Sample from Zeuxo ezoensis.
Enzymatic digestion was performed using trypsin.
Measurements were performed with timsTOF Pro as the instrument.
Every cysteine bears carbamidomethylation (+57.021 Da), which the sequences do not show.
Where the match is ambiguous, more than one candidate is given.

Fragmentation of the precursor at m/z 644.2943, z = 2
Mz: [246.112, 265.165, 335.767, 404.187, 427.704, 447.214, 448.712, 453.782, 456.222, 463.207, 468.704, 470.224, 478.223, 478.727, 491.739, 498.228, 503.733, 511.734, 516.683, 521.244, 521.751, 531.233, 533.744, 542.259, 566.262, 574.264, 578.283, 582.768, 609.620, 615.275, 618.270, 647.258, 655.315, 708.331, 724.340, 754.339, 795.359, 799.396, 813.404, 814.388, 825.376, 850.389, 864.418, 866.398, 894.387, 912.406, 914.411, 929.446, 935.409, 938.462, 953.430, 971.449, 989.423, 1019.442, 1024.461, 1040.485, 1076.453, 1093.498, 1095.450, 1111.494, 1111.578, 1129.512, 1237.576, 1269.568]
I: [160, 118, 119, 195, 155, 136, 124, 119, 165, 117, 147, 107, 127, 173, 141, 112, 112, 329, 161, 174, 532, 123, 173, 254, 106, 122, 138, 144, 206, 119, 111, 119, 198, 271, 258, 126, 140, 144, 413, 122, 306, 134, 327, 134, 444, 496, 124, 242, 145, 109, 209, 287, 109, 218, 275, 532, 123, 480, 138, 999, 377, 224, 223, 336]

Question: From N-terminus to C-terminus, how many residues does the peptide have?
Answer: 15 residues in total.

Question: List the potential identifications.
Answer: SASASAAHAASQAAS
Match confidence: 99%

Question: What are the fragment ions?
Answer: 1111.494 is b13, 521.751 is y12++, 1040.485 is b12, 912.406 is b11, 1093.498 is b13-H2O, 894.387 is b11-H2O, 511.734 is b12-H2O++, 825.376 is b10, 971.449 is y11, 1024.461 is y12-H2O, 724.340 is y8-H2O, 1129.512 is y13, 953.430 is y11-H2O, 404.187 is b10-H2O++, 246.112 is b3, 582.768 is b14-H2O++, 795.359 is y9-H2O, 866.398 is y10-H2O, 754.339 is b9, 463.207 is y5

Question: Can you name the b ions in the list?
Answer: b3, b9, b10, b11, b12 and b13.

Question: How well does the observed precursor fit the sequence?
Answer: Theory gives m/z 644.2998; the error is then -8.6 ppm.

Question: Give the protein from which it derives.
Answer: Fibroin 2A (A0A8K1SRZ6), residues 520 to 534.